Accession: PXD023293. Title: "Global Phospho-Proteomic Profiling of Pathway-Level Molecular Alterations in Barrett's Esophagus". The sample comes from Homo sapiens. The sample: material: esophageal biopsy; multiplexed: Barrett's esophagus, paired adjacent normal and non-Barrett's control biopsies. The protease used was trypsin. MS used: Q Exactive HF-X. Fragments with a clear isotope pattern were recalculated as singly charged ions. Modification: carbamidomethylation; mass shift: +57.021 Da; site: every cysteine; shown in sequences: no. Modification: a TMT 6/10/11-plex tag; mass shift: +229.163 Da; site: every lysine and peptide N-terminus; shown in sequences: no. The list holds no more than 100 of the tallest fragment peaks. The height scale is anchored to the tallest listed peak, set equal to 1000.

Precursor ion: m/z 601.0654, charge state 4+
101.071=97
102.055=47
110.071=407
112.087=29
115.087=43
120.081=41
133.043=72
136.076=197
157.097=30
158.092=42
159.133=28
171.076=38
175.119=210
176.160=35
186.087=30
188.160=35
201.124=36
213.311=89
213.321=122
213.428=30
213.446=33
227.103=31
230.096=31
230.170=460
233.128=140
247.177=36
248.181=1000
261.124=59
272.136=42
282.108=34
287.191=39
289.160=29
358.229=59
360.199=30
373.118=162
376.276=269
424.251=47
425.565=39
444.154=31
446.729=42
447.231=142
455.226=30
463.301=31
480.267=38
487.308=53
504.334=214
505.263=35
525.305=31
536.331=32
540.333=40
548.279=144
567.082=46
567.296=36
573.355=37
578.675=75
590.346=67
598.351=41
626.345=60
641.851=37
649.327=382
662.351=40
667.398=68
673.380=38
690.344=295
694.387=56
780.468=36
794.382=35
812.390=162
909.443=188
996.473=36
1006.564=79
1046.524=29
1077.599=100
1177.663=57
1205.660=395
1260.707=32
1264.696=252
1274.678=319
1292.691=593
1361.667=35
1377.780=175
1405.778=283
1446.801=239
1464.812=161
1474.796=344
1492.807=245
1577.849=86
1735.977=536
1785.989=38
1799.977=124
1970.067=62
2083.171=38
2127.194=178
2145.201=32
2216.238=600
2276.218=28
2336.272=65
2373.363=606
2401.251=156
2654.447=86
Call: GHLSRPEAQSLSPYTTSANR
Confidence: 99%
Modifications: only the fixed ones
Elemental formula: C99[13C]4H166N31[15N]O34
Theoretical neutral mass: 2400.2349 Da
Bonds covered: 16 of 19
Organism: Homo sapiens
Residues the ladder does not order: L3-R5, P6-E7
Ions assigned: 175.119 y(1) +R; 289.160 y(2) +N; 360.199 y(3) +A; 447.231 y(4) +S; 548.279 y(5) +T; 649.327 y(6) +T; 812.390 y(7) +Y; 909.443 y(8) +P; 455.226 y(8)^2; 996.473 y(9) +S; 287.191 b(1) +G; 424.251 b(2) +H; 780.468 b(5) +LSR; 1006.564 b(7) +PE; 1077.599 b(8) +A; 1205.660 b(9) +Q; 1292.691 b(10) +S; 1405.778 b(11) +L; 1492.807 b(12) +S; 158.092 y(1)-NH3; 272.136 y(2)-NH3; 794.382 y(7)-H2O; 1274.678 b(10)-H2O; 694.387 b(11)-H2O^2; 1474.796 b(12)-H2O; 1177.663 a(9); 1264.696 a(10); 1377.780 a(11); 1464.812 a(12); 2401.251 p; 101.071 Q immonium; 102.055 E immonium; 110.071 H immonium; 112.087 R-NH3 immonium; 136.076 Y immonium; 230.170 whole tag